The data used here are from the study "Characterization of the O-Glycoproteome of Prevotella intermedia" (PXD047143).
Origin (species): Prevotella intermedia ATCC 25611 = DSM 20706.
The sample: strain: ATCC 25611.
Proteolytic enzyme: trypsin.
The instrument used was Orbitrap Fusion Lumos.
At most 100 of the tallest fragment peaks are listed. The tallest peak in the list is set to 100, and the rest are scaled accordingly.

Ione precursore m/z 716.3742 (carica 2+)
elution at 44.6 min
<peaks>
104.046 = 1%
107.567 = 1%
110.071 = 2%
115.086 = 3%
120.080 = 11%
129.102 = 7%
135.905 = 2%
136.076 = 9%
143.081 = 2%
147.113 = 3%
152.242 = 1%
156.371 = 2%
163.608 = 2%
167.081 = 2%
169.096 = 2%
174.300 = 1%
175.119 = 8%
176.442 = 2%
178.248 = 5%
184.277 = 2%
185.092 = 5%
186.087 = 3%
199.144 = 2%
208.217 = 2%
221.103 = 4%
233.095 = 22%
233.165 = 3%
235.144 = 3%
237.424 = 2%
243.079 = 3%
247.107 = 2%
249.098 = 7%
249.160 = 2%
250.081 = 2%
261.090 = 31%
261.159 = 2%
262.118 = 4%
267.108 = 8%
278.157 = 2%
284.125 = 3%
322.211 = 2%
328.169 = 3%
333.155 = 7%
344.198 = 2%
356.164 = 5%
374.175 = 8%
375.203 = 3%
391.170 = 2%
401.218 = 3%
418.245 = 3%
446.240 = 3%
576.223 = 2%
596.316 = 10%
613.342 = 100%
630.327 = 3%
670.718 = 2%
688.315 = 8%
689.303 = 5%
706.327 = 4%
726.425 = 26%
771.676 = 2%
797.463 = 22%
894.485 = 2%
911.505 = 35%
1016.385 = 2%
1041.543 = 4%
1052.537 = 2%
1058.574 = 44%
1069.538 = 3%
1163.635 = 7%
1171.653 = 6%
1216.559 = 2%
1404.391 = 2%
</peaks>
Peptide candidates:
* EMIFNAIPNNLR, 0.99
Formula: C63H102N18O18S | Theoretical neutral mass: 1430.7340 Da | Error: -0.1 ppm | Backbone bonds with an ion: 7 of 11 | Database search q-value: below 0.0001 | Precursor neutral mass: 1430.734 Da | Residues the ladder does not order: E1-M2, P8-L11
Assigned peaks:
- y1, 175.119
- y5, 613.342
- y6, 726.425
- y7, 797.463
- y8, 911.505
- y9, 1058.574
- y10, 1171.653
- b2, 261.090
- b3, 374.175
- b6, 706.327
- y5-NH3, 596.316
- y8-NH3, 894.485
- y9-NH3, 1041.543
- b2-H2O, 243.079
- b3-H2O, 356.164
- b6-H2O, 688.315
- a2, 233.095
- int. NA, 186.087
- int. IF-CO, 233.165
- int. IF, 261.159
- int. FN, 262.118
- int. FNA, 333.155
- int. IFN, 375.203
- int. IFNA, 446.240
- F immonium, 120.080